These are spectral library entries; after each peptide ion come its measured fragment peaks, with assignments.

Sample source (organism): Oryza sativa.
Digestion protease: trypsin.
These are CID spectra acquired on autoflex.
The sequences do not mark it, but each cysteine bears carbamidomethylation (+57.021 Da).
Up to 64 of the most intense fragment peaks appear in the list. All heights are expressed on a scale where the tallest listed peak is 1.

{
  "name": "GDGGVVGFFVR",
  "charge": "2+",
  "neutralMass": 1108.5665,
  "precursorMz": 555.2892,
  "ms2": [[197.129,0.06],[204.096,0.03],[240.059,0.03],[244.090,0.05],[249.120,0.04],[269.089,0.03,"b4-H2O"],[278.127,0.04],[284.128,0.05],[284.137,0.04],[285.194,0.03],[287.098,0.05,"b4"],[299.123,0.03],[323.132,0.06],[339.141,0.12],[340.163,0.04],[340.175,0.03],[358.175,0.11,"a5"],[362.130,0.03],[368.153,0.05,"b5-H2O"],[368.167,0.05],[386.167,0.11,"b5"],[392.234,0.04],[400.258,0.03],[421.256,0.08,"y3"],[421.273,0.04],[440.236,0.04],[457.237,0.10],[457.260,0.03],[530.772,0.03],[537.735,0.04],[548.317,0.03],[557.232,0.04],[568.325,0.09,"y4"],[625.296,0.20],[625.344,0.88,"y5"],[626.401,0.04],[626.419,0.03],[631.442,0.03],[678.416,0.03],[722.366,0.06],[724.417,1.00,"y6"],[724.606,0.04],[725.378,0.09],[725.397,0.09],[725.489,0.04],[726.474,0.04],[727.445,0.04],[737.221,0.03],[779.418,0.05],[811.411,0.03],[822.388,0.06],[823.473,0.04,"y7"],[824.487,0.09],[831.460,0.09],[880.511,0.12,"y8"],[918.478,0.03],[937.529,0.10,"y9"],[938.451,0.04],[938.518,0.07],[946.514,0.03],[961.518,0.06],[977.493,0.03],[1091.557,0.09],[1108.653,0.23]]
}
Match confidence: confident

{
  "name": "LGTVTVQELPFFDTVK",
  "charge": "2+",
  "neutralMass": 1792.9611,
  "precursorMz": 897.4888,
  "ms2": [[272.161,0.05,"b3"],[284.167,0.04],[296.171,0.04],[325.235,0.05],[343.238,0.05],[353.231,0.06],[369.191,0.07],[371.210,0.11],[371.228,0.05,"b4"],[375.747,0.05],[413.225,0.06],[436.245,0.07],[440.251,0.06],[454.217,0.04],[454.266,0.11,"b5-H2O"],[462.256,0.05,"y4"],[472.275,0.10,"b5"],[507.323,0.04],[535.319,0.06],[535.340,0.06],[536.331,0.04],[553.277,0.05],[553.331,0.08,"b6-H2O"],[553.349,0.05],[555.336,0.04],[563.331,0.05],[565.224,0.05],[571.337,0.13,"b6"],[609.267,0.05],[609.317,0.06,"y5"],[654.343,0.04],[664.370,0.06],[670.366,0.04],[681.391,0.05,"b7-H2O"],[682.380,0.06,"b7-NH3"],[699.414,0.09,"b7"],[707.340,0.05,"internal PFFDTV"],[753.612,0.05],[768.422,0.05],[828.409,0.06],[828.442,0.14,"b8"],[853.442,0.68,"y7"],[876.393,0.07],[881.603,0.04],[888.555,0.04],[900.561,0.09],[918.203,0.05],[941.537,0.10,"b9"],[941.998,0.04],[966.521,0.23,"y8"],[1095.582,0.31,"y9"],[1119.690,0.04],[1137.051,0.04],[1206.615,0.23,"y10-NH3"],[1223.620,0.36,"y10"],[1322.674,0.07,"y11"],[1322.739,0.07],[1423.747,0.21,"y12"],[1583.856,0.05],[1775.949,0.10],[1793.888,0.28],[1793.970,1.00,"precursor"],[1794.045,0.21],[1794.115,0.07]]
}
Match confidence: confident